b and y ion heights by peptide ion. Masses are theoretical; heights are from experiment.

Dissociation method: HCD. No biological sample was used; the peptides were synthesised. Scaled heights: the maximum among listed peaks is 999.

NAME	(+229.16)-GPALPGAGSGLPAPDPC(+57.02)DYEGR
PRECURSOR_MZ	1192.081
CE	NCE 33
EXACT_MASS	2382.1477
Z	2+
m/e Abundance label
896.357 999 y7
568.366 659 b4
455.282 270 b3
524.246 230 y4
1487.806 140 b15
1107.636 130 b11
232.140 90 y2
287.192 80 b1
1276.526 70 y11
793.477 50 b7
994.552 40 b10
1275.726 40 b13
722.440 30 b6
908.402 30 y18^2+
1108.436 30 y9
1815.797 30 y18
175.119 20 y1
639.273 20 y5
850.498 20 b8
937.530 20 b9
361.183 10 y3
384.244 10 b2
665.418 10 b5

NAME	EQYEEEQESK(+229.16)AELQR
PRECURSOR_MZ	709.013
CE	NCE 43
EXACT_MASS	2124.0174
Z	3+
m/e Abundance label
175.119 999 y1
258.108 635 b2
530.819 599 y7^2+
416.262 540 y3
659.370 435 y9^2+
788.412 388 y11^2+
723.891 376 y10^2+
595.341 341 y8^2+
616.341 306 y5
852.934 235 y12^2+
303.178 188 y2
487.303 176 y6^2+
934.465 165 y13^2+
545.304 141 y4
1060.631 71 y7
1189.674 47 y8

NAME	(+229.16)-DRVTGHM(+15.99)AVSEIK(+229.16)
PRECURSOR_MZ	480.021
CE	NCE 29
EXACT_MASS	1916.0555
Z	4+
m/e Abundance label
371.861 999 b8^3+
348.182 759 b7^3+
376.276 759 y1
705.434 500 y4
557.287 470 b8^2+
489.360 440 y2
448.251 330 b6^2+
714.859 220 b11^2+
404.883 180 b9^3+
606.821 180 b9^2+
433.894 170 b10^3+
521.769 160 b7^2+
618.402 140 y3
476.908 130 b11^3+
650.337 60 b10^2+
245.184 50 y2^2+
299.170 50 b6^3+
353.221 30 y4^2+
804.503 30 y5
345.197 10 b1
501.298 10 b2
875.540 10 y6

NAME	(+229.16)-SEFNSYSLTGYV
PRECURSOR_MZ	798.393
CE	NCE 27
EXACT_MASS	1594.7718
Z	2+
m/e Abundance label
1044.484 999 b7
1315.637 919 b10
957.452 819 b6
1157.568 719 b8
281.150 529 y2
794.388 480 b5
1258.615 390 b9
707.356 320 b4
439.219 250 y4
593.313 140 b3

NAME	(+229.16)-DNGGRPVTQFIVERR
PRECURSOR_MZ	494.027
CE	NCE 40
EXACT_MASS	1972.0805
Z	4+
m/e Abundance label
175.119 999 y1
577.809 450 b9^2+
166.114 330 y2^2+
622.859 330 y10^2+
345.197 270 b1
365.196 250 b5^2+
651.344 240 b10^2+
513.780 210 b8^2+
573.283 180 b4
524.799 160 y8^2+
559.331 150 y4
543.638 140 y14^3+
459.240 120 b2
331.220 110 y2
463.256 110 b7^2+
574.333 110 y9^2+
460.263 100 y3
672.415 70 y5
280.169 60 y4^2+
516.262 60 b3
707.886 60 b11^2+
410.245 50 y6^2+
600.330 50 b14^3+
336.711 40 y5^2+
413.722 40 b6^2+
821.941 40 b13^2+
415.575 30 y10^3+
474.275 30 y7^2+
486.616 30 y12^3+

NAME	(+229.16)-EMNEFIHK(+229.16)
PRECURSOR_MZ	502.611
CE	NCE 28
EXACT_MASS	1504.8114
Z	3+
m/e Abundance label
513.335 999 y2
257.171 959 y2^2+
733.339 480 b4
376.276 450 y1
880.407 370 b5
993.491 190 b6
313.713 170 y3^2+
626.419 140 y3
387.247 130 y4^2+
565.779 100 b7^2+
604.296 100 b3
490.253 40 b2
359.213 30 b1
574.310 20 y7^2+
773.487 20 y4
451.768 10 y5^2+